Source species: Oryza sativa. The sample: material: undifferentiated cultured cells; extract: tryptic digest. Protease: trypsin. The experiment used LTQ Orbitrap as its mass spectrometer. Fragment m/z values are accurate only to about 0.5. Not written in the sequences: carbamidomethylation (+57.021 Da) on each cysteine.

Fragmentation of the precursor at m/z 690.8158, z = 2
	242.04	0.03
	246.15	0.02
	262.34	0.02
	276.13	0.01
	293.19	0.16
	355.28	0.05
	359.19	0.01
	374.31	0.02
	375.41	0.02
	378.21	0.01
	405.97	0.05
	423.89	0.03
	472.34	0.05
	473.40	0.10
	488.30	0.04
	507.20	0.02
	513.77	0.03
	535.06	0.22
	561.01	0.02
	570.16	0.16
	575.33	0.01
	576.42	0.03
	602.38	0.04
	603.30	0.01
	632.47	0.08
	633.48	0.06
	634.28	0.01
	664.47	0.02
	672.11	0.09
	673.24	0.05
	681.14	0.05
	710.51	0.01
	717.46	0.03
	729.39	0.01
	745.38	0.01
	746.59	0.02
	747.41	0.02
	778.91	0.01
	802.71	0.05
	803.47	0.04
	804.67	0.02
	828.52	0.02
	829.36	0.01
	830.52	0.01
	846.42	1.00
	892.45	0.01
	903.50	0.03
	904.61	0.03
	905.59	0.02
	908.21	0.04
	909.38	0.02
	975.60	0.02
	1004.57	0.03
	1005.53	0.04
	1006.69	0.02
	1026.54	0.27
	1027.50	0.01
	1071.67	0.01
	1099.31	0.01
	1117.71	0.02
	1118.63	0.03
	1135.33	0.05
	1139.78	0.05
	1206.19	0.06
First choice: (pyro)-QMYEPFENLAR (confidence 99%)
Mass error: -0.7 ppm | Explained intensity: 50% | Backbone bonds with an ion: 6 of 10
Peak identities:
	242.04	0.03 = ?
	246.15	0.02 = y2
	262.34	0.02 = ?
	276.13	0.01 = ?
	293.19	0.16 = ?
	355.28	0.05 = ?
	359.19	0.01 = ?
	374.31	0.02 = ?
	375.41	0.02 = ?
	378.21	0.01 = ?
	405.97	0.05 = b3
	423.89	0.03 = y7++
	472.34	0.05 = ?
	473.40	0.10 = y4
	488.30	0.04 = y8++
	507.20	0.02 = ?
	513.77	0.03 = ?
	535.06	0.22 = b4
	561.01	0.02 = ?
	570.16	0.16 = y9++
	575.33	0.01 = ?
	576.42	0.03 = ?
	602.38	0.04 = y5
	603.30	0.01 = y5 M+1
	632.47	0.08 = ?
	633.48	0.06 = ?
	634.28	0.01 = ?
	664.47	0.02 = ?
	672.11	0.09 = ?
	673.24	0.05 = ?
	681.14	0.05 = ?
	710.51	0.01 = ?
	717.46	0.03 = ?
	729.39	0.01 = ?
	745.38	0.01 = ?
	746.59	0.02 = ?
	747.41	0.02 = ?
	778.91	0.01 = ?
	802.71	0.05 = ?
	803.47	0.04 = ?
	804.67	0.02 = ?
	828.52	0.02 = ?
	829.36	0.01 = ?
	830.52	0.01 = ?
	846.42	1.00 = y7
	892.45	0.01 = ?
	903.50	0.03 = ?
	904.61	0.03 = ?
	905.59	0.02 = ?
	908.21	0.04 = b7
	909.38	0.02 = b7 M+1
	975.60	0.02 = ?
	1004.57	0.03 = ?
	1005.53	0.04 = ?
	1006.69	0.02 = ?
	1026.54	0.27 = ?
	1027.50	0.01 = ?
	1071.67	0.01 = ?
	1099.31	0.01 = ?
	1117.71	0.02 = ?
	1118.63	0.03 = ?
	1135.33	0.05 = b9
	1139.78	0.05 = ?
	1206.19	0.06 = ?